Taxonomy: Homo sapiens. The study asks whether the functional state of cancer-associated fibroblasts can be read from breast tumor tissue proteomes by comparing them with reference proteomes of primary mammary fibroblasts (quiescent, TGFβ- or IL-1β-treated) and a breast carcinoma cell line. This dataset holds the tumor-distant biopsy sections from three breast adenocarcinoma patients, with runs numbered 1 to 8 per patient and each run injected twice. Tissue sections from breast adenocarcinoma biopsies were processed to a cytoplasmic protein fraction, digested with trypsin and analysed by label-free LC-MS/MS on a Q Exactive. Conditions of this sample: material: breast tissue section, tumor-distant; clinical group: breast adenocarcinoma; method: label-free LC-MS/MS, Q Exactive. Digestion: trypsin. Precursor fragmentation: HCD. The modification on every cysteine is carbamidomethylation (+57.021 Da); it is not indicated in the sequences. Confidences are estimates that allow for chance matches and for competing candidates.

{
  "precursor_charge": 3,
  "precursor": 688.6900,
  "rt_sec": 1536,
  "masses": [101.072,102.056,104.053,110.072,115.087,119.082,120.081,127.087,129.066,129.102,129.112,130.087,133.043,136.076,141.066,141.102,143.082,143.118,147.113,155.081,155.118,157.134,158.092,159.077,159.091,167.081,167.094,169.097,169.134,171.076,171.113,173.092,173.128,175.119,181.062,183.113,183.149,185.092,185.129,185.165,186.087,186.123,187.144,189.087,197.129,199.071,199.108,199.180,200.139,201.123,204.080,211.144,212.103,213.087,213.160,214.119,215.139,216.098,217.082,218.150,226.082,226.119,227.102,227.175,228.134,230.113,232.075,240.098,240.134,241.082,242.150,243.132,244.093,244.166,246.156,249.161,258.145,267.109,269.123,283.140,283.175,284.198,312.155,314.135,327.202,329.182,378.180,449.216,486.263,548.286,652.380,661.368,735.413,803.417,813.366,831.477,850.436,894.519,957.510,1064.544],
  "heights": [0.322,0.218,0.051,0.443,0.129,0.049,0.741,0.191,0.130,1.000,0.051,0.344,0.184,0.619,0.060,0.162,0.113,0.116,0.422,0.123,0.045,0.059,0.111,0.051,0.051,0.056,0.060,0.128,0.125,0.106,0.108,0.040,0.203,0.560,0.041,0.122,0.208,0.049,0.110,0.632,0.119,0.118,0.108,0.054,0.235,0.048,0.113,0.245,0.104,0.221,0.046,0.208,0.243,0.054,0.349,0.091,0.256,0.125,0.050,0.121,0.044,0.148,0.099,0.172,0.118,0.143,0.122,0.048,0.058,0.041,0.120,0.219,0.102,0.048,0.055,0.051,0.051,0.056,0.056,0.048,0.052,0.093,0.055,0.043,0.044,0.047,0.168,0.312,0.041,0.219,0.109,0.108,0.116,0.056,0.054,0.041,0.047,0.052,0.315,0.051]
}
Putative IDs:
1) VIAAATQCALSTSQLVACAK via the M+1 peak (65%)
2) VIAAATQ(+0.98)CALSTSQLVACAK (20%)
A deamidated peptide is hard to tell from a heavier isotope of the unmodified one.
Protein match: Talin-2 (TLN2, Q9Y4G6) | Protein positions: 705-724 | Protein's organism: Homo sapiens
Identified fragments (first sequence):
* 101.072 = imm Q
* 129.102 = y1-H2O+
* 130.087 = y1-NH3+
* 133.043 = imm C(cam)
* 147.113 = y1+
* 185.165 = a2+
* 200.139 = y2-H2O+
* 201.123 = y2-NH3+
* 213.160 = b2+
* 214.119 = int(AAA)
* 218.150 = y2+
* 284.198 = b3+
* 327.202 = int(IAAA)
* 329.182 = int(SQL)
* 378.180 = y3+
* 449.216 = y4+
* 548.286 = y5+
* 661.368 = y6+
* 1064.544 = y10+